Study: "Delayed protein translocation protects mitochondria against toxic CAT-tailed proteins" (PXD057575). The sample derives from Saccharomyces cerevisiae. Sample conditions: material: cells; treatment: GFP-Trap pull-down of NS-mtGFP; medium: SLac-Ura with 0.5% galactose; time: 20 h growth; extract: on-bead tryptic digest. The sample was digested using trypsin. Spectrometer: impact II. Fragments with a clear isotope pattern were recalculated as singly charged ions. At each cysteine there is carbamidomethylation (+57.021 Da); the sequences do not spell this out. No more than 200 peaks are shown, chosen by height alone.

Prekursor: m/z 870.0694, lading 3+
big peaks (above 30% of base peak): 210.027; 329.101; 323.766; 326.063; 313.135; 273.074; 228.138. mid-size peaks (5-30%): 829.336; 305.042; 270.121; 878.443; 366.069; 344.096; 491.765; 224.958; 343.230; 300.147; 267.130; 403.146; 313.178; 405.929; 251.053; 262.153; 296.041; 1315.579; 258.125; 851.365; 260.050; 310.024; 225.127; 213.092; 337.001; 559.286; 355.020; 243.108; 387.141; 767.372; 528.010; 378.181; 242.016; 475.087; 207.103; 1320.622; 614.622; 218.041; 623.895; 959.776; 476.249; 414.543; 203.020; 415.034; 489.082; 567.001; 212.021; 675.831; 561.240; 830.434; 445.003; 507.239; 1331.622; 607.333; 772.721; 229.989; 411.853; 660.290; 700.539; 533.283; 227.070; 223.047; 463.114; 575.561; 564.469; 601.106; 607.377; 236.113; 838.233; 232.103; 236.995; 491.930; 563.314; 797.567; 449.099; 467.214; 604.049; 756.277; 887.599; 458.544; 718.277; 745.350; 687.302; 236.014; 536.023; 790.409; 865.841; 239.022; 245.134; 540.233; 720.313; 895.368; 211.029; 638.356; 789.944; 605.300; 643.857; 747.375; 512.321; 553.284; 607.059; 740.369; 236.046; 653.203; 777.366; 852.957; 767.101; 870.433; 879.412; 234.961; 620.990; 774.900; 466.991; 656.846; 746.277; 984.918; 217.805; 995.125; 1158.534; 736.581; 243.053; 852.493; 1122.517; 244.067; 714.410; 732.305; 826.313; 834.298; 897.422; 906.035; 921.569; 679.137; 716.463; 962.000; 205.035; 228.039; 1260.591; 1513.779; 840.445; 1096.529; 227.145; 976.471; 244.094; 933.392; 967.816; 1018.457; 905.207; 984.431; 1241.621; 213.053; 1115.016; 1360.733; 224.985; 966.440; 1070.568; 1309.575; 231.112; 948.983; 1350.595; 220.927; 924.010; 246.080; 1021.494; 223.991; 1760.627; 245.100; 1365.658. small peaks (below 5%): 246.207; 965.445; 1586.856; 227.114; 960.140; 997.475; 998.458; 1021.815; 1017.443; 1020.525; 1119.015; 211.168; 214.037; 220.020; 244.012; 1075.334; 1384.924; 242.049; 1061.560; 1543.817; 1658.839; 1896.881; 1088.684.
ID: DSEAWLSGFLNEYVTENYDISR (prob. 60%)
Neutral mass: 2607.186 Da
Assigned peaks:
* 262.15 = y(2)+
* 767.37 = y(6)+
* 997.48 = y(8)+
* 1096.53 = y(9)+
* 403.15 = b(4)+